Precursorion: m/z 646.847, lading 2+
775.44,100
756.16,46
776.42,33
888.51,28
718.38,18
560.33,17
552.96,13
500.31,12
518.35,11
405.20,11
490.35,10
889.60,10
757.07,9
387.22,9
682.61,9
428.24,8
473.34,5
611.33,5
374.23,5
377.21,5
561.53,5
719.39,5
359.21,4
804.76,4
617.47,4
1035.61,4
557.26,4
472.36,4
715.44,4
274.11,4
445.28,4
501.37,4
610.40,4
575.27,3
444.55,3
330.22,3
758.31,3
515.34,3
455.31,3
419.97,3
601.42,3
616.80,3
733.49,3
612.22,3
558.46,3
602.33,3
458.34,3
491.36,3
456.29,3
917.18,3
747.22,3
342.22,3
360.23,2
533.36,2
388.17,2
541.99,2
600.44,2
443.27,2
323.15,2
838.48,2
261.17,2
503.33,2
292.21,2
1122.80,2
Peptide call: LGSFLGASGENLK
Probability correct: 0.99
Modified residues: none
Elemental formula: C57H93N15O19
Calculated monoisotopic mass: 1291.6772 Da
Protein's organism: Mesomycoplasma hyopneumoniae
Order not fixed by the main ion series: L1-S3, A7-S8, N11-K13
Peak identities: 374.23 -> y3, 377.21 -> a4, 387.22 -> b4-H2O, 388.17 -> b4-H2O M+1, 405.20 -> b4, 490.35 -> a5, 500.31 -> b5-H2O, 501.37 -> b5-H2O M+1, 503.33 -> y4, 518.35 -> b5, 552.96 -> y11-H2O(2+), 557.26 -> b6-H2O, 560.33 -> y5, 575.27 -> b6, 715.44 -> b8-H2O, 718.38 -> y7, 719.39 -> y7 M+1, 733.49 -> b8, 775.44 -> y8, 776.42 -> y8 M+1, 888.51 -> y9, 889.60 -> y9 M+1, 1035.61 -> y10

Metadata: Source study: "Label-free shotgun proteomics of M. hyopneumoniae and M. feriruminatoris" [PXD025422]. The study's record names Mesomycoplasma hyopneumoniae 232 and Mycoplasma feriruminatoris. Whole-proteome label-free shotgun comparison of a slow-growing mycoplasma (M. hyopneumoniae) and a fast-growing one (M. feriruminatoris) to study proteome features linked to growth rate. Cells of each species were grown in their own medium, lysed with urea or SDS buffer, with two biological replicates per condition and species. Experimental condition: strain: 232; material: cells; medium: Hayflick medium without glucose with 0.5% sodium pyruvate; time: 48 h growth. Proteins were cut into peptides with trypsin. Acquired on LTQ Orbitrap Velos with CID. Fragment masses are of low resolution, good to about 0.5 m/z.